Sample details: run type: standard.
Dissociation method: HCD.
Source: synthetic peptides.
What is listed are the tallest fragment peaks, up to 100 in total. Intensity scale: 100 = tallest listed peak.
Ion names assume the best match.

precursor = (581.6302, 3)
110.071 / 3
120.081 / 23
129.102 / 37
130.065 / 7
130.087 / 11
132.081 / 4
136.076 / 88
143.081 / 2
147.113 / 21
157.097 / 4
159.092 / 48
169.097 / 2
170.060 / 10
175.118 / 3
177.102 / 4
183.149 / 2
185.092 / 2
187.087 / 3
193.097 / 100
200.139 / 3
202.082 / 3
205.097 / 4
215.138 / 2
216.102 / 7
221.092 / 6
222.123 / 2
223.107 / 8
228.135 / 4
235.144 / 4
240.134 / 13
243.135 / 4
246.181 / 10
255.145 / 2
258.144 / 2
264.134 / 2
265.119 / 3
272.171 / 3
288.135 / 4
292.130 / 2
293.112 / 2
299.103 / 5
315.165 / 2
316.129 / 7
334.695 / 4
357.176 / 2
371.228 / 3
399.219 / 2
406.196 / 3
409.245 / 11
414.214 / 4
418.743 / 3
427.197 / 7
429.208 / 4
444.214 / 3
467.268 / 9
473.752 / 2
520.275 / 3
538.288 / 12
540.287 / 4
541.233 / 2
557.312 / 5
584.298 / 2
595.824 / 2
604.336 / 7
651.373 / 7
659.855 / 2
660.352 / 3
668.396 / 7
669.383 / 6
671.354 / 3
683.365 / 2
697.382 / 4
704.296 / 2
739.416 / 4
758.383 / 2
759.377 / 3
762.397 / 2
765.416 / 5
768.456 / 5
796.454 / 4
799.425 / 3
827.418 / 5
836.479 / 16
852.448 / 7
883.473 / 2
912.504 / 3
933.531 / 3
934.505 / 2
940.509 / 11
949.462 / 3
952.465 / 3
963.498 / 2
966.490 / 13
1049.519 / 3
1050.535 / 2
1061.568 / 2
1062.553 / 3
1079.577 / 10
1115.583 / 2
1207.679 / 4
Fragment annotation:
129.10 y(1)-H2O
130.09 y(1)-NH3
136.08 Imm-Y
147.11 y(1)
159.09 Imm-W
193.10 a(2)
200.14 int(LN-CO)
202.08 int(NS)
215.14 int(LE-CO)
221.09 b(2)
228.14 int(LN)
240.13 int(EK-H2O)
243.14 int(LE)
246.18 y(2)
258.14 int(EK)
265.12 int(EY-CO)
288.14 int(WE-CO)
293.11 int(EY)
315.17 int(LNS)
316.13 int(WE)
357.18 int(NLE)
371.23 int(EKL)
406.20 int(LEY)
409.25 y(3)
429.21 int(LNSN)
520.28 y(4)-H2O
538.29 y(4)
540.29 y(9) 2+
557.31 int(WEKL)
595.82 y(10)-NH3 2+
604.34 y(10) 2+
651.37 y(5)
659.86 y(11)-H2O 2+
660.35 y(11)-NH3 2+
759.38 b(6)-H2O
765.42 y(6)
852.45 y(7)
949.46 y(8)-NH3
966.49 y(8)
1061.57 y(9)-H2O
1062.55 y(9)-NH3
1079.58 y(9)
1207.68 y(10)
Putative peptide: GYWEKLNSNLEYVK (99%)
Theoretical neutral mass: 1741.8675 Da
Precursor mass error: +0.7 ppm
Share of listed intensity explained: 67%
Measured neutral mass: 1741.869 Da